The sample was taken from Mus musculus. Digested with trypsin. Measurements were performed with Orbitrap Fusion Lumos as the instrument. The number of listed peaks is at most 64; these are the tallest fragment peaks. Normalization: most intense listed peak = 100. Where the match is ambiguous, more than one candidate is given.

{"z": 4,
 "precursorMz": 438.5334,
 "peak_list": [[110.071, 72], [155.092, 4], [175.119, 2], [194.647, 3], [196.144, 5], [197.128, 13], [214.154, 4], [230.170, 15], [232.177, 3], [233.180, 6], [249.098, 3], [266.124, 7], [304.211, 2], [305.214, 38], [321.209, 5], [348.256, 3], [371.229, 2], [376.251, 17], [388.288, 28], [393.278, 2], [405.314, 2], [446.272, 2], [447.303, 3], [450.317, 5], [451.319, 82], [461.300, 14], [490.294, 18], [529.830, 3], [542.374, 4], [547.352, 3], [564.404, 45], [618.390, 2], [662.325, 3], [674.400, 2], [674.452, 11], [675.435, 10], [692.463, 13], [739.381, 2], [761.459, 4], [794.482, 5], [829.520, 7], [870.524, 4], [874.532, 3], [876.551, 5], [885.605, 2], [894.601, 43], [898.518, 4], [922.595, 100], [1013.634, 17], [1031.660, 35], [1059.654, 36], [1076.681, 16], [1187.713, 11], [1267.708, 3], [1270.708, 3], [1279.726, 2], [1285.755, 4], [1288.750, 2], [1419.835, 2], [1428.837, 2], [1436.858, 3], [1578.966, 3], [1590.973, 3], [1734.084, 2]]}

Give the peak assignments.
451.319 -> y1 +K(tmtpro), 564.404 -> y2 +I, 692.463 -> y3 +Q, 829.520 -> y4 +H, 376.251 -> b1 +(tmtpro)-A, 490.294 -> b2 +N, 922.595 -> b3 +K(tmtpro), 1059.654 -> b4 +H, 1187.713 -> b5 +Q, 674.452 -> y3-H2O, 675.435 -> y3-NH3, 348.256 -> a1, 894.601 -> a3, 1031.660 -> a4, 266.124 -> HQ internal, 547.352 -> NK(tmtpro) internal, 110.071 -> immonium H, 305.214 -> cleaved tag

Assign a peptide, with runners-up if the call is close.
(tmtpro)-ANK(tmtpro)HQIK(tmtpro)
Confidence: very strong

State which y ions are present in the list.
y1, y2, y3 and y4.

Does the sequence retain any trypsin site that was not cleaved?
Count: 1. Location: after K3.

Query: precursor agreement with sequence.
The error is +0.6 ppm relative to the theoretical m/z of 438.5332.

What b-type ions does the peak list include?
b1, b2, b3, b4 and b5.